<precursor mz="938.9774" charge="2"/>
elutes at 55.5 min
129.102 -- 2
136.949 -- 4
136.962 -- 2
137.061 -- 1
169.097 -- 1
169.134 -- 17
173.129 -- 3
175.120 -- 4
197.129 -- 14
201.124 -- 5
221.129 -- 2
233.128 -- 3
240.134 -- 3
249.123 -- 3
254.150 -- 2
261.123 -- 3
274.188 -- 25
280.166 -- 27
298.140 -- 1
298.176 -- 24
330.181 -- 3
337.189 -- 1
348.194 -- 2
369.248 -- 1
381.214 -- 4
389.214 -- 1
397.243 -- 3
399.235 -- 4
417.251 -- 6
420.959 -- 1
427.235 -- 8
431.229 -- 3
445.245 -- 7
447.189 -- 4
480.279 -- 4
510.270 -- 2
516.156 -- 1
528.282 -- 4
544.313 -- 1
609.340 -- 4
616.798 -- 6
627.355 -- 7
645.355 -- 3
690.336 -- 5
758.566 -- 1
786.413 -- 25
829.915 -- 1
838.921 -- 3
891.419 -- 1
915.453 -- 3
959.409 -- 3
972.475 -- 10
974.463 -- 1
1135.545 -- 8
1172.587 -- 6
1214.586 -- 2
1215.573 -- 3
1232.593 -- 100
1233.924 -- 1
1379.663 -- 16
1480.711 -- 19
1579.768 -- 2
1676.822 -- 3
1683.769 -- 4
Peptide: VTPVTFPYGEPTAQDVR
ID confidence: near certain
Alternatives: nothing close
Calculated mass: 1875.9367 Da
Precursor error: +1.9 ppm
Intensity explained: 84%
Bonds covered: 12 of 16
Stretches of unproven order: V1-T2, P11-Q14
Identified fragments: y11 (1232.59) | b3-H2O (280.17) | y7 (786.41) | y2 (274.19) | b3 (298.18) | y13 (1480.71) | int(PV-CO) (169.13) | y12 (1379.66) | int(PV) (197.13) | y9 (972.48) | y10 (1135.55) | int(PVTF) (445.25) | b6-H2O (627.36) | y11^2+ (616.80) | b2 (201.12) | y12^2+ (690.34) | y1 (175.12) | int(PYGE) (447.19) | b5-H2O (480.28) | y15 (1676.82) | a2 (173.13) | y8 (915.45) | y15^2+ (838.92) | int(PY-CO) (233.13) | y11-NH3 (1215.57) | int(TF) (249.12) | int(VTF-H2O) (330.18) | b4 (397.24) | int(PY) (261.12) | b6 (645.36) | int(TF-CO) (221.13) | int(VTF) (348.19) | y14 (1579.77) | y11-H2O (1214.59) | y3 (389.21) | a4 (369.25) | y15-H2O^2+ (829.92)

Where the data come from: This one is from Drosophila melanogaster. Sample details: material: flight muscle. Protein digestion was performed with trypsin. Precursors were fragmented using HCD; instrument: Q Exactive HF.